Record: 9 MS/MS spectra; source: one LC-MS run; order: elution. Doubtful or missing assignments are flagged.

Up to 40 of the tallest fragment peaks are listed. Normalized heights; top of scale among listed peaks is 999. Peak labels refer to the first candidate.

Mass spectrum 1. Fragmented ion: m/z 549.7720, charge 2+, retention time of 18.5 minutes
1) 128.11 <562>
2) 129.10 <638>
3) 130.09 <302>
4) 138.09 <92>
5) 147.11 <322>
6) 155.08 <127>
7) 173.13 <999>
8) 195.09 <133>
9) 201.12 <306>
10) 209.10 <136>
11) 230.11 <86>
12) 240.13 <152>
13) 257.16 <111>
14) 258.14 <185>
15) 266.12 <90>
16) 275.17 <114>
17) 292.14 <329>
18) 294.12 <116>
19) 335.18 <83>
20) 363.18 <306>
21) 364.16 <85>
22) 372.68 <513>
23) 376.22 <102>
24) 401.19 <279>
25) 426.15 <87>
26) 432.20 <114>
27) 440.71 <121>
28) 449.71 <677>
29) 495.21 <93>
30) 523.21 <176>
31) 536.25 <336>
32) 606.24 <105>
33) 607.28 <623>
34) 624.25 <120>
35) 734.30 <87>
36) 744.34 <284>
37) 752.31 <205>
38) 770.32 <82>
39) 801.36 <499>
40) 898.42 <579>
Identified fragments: 173.13 a2, 449.71 y8^2, 129.10 y1-H2O, 607.28 y5, 898.42 y8, 372.68 y6^2, 801.36 y7, 536.25 y4, 292.14 int(PGH), 147.11 y1, 201.12 b2, 363.18 int(PGHA), 130.09 y1-NH3, 744.34 y6, 401.19 y7^2, 258.14 y2-NH3, 523.21 int(PGHAC[Carbamidomethyl]), 209.10 int(HA), 195.09 int(GH), 155.08 int(PG), 440.71 y8-H2O^2, 624.25 int(PGHAC[Carbamidomethyl]T), 275.17 y2, 257.16 y2-H2O, 376.22 y3, 266.12 int(GHA), 426.15 int(GHAC[Carbamidomethyl]), 230.11 int(TQ), 364.16 y6-NH3^2
Top candidate: VTPGHAC[Carbamidomethyl]TQK, 99%

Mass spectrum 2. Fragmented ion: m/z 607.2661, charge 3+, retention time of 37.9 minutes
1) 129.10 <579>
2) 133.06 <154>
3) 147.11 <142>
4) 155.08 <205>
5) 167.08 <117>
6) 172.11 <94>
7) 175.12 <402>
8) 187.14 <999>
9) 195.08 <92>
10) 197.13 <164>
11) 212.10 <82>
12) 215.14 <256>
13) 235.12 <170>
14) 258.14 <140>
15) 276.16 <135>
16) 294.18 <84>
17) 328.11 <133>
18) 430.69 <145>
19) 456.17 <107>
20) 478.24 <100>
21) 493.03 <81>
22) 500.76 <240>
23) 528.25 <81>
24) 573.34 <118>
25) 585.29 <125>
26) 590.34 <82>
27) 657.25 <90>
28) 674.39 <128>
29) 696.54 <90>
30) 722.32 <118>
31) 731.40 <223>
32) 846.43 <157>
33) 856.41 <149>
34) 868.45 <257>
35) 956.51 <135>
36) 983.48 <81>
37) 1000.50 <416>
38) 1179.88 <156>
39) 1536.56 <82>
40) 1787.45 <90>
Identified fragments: 129.10 y1-H2O, 155.08 b1, 147.11 y1, 258.14 y2-H2O, 276.16 y2, 456.17 b4, 195.08 b2-NH3, 657.25 b6, 212.10 b2
Top candidate: [Delta:H(2)C(2)]-QGEDNSTAQDTEELEK, 40%

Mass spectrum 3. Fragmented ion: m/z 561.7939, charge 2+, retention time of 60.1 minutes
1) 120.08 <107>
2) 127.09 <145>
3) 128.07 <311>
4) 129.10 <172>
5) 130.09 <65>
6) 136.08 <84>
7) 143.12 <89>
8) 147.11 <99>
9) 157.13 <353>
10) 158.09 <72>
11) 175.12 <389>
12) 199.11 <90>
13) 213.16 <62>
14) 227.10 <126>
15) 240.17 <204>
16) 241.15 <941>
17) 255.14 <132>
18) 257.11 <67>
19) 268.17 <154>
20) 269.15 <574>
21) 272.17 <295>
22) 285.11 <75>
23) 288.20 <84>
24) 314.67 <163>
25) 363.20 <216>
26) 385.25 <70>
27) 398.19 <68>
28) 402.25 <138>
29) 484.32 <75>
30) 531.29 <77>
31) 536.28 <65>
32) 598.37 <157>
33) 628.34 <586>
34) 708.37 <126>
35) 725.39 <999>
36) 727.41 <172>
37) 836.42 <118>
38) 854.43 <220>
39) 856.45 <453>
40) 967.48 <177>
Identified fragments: 725.39 y6, 241.15 a2, 628.34 y5, 269.15 b2, 175.12 y1, 854.43 y7, 363.20 y6^2, 314.67 y5^2, 402.25 y3, 708.37 y6-NH3, 227.10 int(EP), 836.42 y7-H2O, 199.11 int(EP-CO), 531.29 y4, 158.09 y1-NH3, 398.19 b3
Top candidate: [Delta:H(2)C(2)]-LEEPPELNR, 85%

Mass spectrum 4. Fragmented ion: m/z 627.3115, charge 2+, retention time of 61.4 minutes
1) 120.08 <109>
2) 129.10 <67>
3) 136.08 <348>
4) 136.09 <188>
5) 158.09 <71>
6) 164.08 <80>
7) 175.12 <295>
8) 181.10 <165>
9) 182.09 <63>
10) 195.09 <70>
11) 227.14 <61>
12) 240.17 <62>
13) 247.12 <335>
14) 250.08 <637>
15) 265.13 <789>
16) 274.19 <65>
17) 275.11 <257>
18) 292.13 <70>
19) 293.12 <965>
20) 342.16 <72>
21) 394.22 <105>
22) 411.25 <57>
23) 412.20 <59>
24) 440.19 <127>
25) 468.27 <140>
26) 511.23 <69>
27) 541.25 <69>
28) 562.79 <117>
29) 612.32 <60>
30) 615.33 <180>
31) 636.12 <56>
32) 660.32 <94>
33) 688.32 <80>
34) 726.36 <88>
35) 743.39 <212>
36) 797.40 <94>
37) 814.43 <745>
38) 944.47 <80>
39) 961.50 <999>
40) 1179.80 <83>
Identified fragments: 961.50 y8, 293.12 b2, 265.13 a2, 814.43 y7, 175.12 y1, 275.11 b2-H2O, 743.39 y6, 615.33 y5, 468.27 y4, 440.19 b3, 120.08 Imm-F, 394.22 y3-NH3, 797.40 y7-NH3, 726.36 y6-NH3, 944.47 y8-NH3, 342.16 int(FGH), 158.09 y1-NH3, 195.09 int(GH), 511.23 b4, 274.19 y2, 412.20 a3, 411.25 y3
Top candidate: [Delta:H(2)C(2)]-EHFAQFGHVR, 80%

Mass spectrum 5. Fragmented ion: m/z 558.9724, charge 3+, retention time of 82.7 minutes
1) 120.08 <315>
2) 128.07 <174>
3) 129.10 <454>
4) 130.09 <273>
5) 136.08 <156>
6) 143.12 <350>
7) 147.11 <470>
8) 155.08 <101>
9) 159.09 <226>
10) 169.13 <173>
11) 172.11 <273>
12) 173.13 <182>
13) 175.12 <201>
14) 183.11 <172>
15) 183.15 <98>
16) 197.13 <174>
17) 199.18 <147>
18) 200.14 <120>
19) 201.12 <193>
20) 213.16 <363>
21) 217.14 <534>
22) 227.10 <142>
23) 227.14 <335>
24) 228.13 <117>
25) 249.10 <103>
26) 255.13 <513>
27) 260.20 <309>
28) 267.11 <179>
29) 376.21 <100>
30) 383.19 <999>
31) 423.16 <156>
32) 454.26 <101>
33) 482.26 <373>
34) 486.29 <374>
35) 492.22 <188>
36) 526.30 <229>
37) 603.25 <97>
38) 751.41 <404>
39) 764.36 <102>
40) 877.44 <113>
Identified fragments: 383.19 b3, 255.13 b2, 147.11 y1, 129.10 y1-H2O, 751.41 y6, 482.26 b4, 227.14 a2, 260.20 y2, 130.09 y1-NH3, 526.30 y4, 492.22 int(EPQH), 454.26 a4, 376.21 y6^2
Top candidate: [Delta:H(2)C(2)]-VEQVLSLEPQHELK, 90%

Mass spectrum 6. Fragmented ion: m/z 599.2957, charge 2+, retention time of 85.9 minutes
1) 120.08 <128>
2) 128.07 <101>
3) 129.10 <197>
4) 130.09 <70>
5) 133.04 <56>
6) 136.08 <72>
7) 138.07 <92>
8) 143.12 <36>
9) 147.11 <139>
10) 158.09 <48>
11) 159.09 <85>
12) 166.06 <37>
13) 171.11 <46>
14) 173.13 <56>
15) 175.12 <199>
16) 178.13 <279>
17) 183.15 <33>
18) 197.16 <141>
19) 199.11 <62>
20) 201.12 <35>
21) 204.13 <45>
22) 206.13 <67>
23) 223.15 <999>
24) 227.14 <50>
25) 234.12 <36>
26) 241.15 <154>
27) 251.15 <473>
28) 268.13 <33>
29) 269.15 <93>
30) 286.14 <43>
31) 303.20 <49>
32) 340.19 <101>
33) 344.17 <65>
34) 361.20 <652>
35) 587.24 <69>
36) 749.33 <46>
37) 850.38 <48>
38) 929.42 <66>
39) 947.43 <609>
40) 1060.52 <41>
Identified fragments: 223.15 a2, 361.20 y2, 947.43 y7, 251.15 b2, 175.12 y1, 159.09 Imm-W, 587.24 int(PTSWD), 929.42 y7-H2O, 344.17 y2-NH3, 199.11 int(PT), 850.38 y6, 158.09 y1-NH3, 171.11 int(PT-CO), 749.33 y5, 286.14 int(PTS), 1060.52 y8, 268.13 int(PTS-H2O)
Top candidate: HLPTSWDWR, 99%

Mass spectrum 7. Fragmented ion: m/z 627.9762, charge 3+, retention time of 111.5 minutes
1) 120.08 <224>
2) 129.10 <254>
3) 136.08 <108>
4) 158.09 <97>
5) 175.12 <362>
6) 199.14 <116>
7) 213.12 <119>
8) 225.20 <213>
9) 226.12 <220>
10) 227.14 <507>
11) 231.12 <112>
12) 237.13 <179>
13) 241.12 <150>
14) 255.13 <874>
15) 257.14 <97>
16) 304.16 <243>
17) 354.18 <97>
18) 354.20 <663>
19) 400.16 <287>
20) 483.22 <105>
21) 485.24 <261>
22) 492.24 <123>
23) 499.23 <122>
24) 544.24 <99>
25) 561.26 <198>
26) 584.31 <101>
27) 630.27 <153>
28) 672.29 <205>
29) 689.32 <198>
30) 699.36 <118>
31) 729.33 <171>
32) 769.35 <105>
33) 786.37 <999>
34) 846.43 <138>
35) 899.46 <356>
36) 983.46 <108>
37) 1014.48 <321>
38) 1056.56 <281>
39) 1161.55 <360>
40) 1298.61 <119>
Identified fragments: 786.37 y6, 255.13 b2, 354.20 b3, 227.14 a2, 175.12 y1, 1161.55 y9, 899.46 y7, 1014.48 y8, 400.16 int(HFD), 485.24 b4, 304.16 y2, 120.08 Imm-F, 226.12 int(PQ), 672.29 y5-NH3, 561.26 y4, 689.32 y5, 237.13 int(VH), 492.24 b8^2, 499.23 y8-NH3^2, 1298.61 y10, 231.12 int(VM), 983.46 b8, 769.35 y6-NH3, 483.22 int(PQQE), 584.31 b5, 544.24 y4-NH3, 158.09 y1-NH3, 354.18 int(PQQ)
Top candidate: [Delta:H(2)C(2)]-IDVMVHFDLPQQEER, 90%

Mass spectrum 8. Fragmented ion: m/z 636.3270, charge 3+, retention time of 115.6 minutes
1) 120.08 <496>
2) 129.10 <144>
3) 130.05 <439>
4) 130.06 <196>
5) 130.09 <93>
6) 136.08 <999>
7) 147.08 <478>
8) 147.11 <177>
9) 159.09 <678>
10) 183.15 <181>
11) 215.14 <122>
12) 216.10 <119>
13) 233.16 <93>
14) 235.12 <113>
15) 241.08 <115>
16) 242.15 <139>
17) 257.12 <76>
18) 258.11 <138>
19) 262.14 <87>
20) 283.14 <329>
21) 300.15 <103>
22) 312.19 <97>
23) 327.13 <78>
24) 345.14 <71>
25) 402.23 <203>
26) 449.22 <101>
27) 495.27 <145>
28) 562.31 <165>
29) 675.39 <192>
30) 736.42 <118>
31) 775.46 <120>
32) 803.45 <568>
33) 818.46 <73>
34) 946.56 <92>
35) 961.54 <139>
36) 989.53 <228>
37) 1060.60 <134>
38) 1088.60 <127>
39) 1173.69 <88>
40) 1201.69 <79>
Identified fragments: 159.09 Imm-W, 803.45 b6, 147.08 y1, 130.05 y1-NH3, 989.53 b7, 402.23 b6^2, 675.39 b5, 562.31 b4, 495.27 b7^2, 242.15 int(LQ), 258.11 y2-NH3, 1060.60 a8, 1088.60 b8, 775.46 a6, 216.10 int(SQ), 449.22 b3, 1173.69 a9, 1201.69 b9, 257.12 y2-H2O, 345.14 y3-NH3
Top candidate: [Delta:H(2)C(2)]-RHEILQWVLQTDSQQ, 80%

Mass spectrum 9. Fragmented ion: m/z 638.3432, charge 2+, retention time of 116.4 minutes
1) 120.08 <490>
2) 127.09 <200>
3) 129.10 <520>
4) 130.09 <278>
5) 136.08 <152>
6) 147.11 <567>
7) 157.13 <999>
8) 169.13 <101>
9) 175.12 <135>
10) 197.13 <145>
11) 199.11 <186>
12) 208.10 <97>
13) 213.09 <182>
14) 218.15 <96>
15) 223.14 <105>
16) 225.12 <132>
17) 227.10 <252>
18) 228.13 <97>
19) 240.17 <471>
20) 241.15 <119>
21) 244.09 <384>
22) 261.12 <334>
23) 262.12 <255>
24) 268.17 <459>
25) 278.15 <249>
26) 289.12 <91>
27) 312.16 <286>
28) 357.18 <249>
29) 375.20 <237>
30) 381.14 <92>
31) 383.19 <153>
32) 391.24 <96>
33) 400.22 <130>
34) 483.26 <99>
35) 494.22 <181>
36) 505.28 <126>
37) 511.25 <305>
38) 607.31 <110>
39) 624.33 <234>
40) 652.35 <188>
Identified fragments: 147.11 y1, 129.10 y1-H2O, 120.08 Imm-F, 240.17 a2, 268.17 b2, 244.09 int(QD), 261.12 y2-NH3, 511.25 b4, 130.09 y1-NH3, 262.12 int(FN), 278.15 y2, 357.18 int(DQI), 375.20 int(IFN), 624.33 b5, 652.35 y5, 494.22 b4-NH3, 383.19 b3, 505.28 y4, 607.31 b5-NH3, 483.26 a4, 228.13 int(NL), 391.24 y3
Top candidate: [Delta:H(2)C(2)]-LQDQIFNLMK, 90%

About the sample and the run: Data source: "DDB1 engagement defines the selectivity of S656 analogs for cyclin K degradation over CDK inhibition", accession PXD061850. The analysed material came from Homo sapiens. The study characterises S656, a molecular glue degrader that drives CRL4-dependent degradation of cyclin K, found in a phenotypic screen of primary acute myeloid leukemia specimens. Whole-proteome mass spectrometry compared OCI-AML5 cells treated for 5 hours with 8 µM S656 or DMSO vehicle in biological triplicate. Sample details: strain: OCI-AML5; material: cells. Enzymatic digestion was performed using trypsin. MS2 spectra: HCD, acquired on Q Exactive HF.